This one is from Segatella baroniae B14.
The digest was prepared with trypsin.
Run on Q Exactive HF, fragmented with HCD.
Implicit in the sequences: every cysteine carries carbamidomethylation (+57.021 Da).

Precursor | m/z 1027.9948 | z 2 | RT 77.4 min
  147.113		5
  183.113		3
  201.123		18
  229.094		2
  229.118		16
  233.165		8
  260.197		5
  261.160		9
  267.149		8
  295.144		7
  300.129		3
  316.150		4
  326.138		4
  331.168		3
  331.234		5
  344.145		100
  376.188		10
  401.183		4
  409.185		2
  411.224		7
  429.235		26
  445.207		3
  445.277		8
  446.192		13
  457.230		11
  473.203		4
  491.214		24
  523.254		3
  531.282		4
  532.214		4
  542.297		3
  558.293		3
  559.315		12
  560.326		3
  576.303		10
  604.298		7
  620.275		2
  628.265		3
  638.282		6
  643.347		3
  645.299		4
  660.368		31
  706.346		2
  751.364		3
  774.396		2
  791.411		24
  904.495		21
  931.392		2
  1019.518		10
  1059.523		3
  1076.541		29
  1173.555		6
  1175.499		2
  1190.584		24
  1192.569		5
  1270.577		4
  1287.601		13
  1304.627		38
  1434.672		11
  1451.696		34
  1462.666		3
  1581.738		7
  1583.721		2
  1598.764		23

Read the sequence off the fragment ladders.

At charge 2+, a precursor m/z of 1027.9948 gives a neutral mass of 2053.975 Da.

y ions read from the C-terminal end; the starting point is water plus a proton (19.018):
y1 147.113: +128.095 = K
y2 260.197: +113.084 = L/I
y3 331.234: +71.037 = A
y4 445.277: +114.043 = N
y5 559.315: +114.038 = N
y6 660.368: +101.053 = T
y7 791.411: +131.043 = M
y8 904.495: +113.084 = L/I
y9 1019.518: +115.023 = D
y10 1076.541: +57.023 = G
y11 1190.584: +114.043 = N
y12 1304.627: +114.043 = N
y13 1451.696: +147.069 = F
y14 1598.764: +147.068 = F
Gap between the last y ion and the whole peptide (MH+): 456.22 = a stretch of undetermined residues

b series | from N-terminus | start H+ (1.007):
b2 229.118: +228.111 = a gap consistent with D + L/I, or E + V, or M + P
b3 344.145: +115.027 = D
b4 457.230: +113.085 = L/I
b5 604.298: +147.068 = F
b6 751.364: +147.066 = F

These singly charged ions give only part of the sequence: (228.111 Da)DLFFNNGDLMTNNALK. L = Leu or Ile.

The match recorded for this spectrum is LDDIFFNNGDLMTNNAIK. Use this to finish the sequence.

- LD: calculated 228.111, observed 228.111
Total: 2053.978 Da calculated, 2053.975 Da from the precursor.

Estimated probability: 99%
Fragment assignments: y1 at 147.113, y2 at 260.197, y3 at 331.234, y4 at 445.277, y5 at 559.315, y6 at 660.368, y7 at 791.411, y8 at 904.495, y9 at 1019.518, y10 at 1076.541, y11 at 1190.584, y12 at 1304.627, y13 at 1451.696, y14 at 1598.764, b2 at 229.118, b3 at 344.145, b4 at 457.230, b5 at 604.298, b6 at 751.364, y5-NH3 at 542.297, y6-NH3 at 643.347, y10-NH3 at 1059.523, y11-NH3 at 1173.555, y12-NH3 at 1287.601, y13-NH3 at 1434.672, y14-NH3 at 1581.738, b3-H2O at 326.138, a2 at 201.123, a3 at 316.150, a4 at 429.235, a5 at 576.303, int(NN) at 229.094, int(IF-CO) at 233.165, int(IF) at 261.160, int(FF-CO) at 267.149, int(FF) at 295.144, int(NNA) at 300.129, int(DIF) at 376.188, int(FFN) at 409.185, int(DDIF) at 491.214, int(DIFF) at 523.254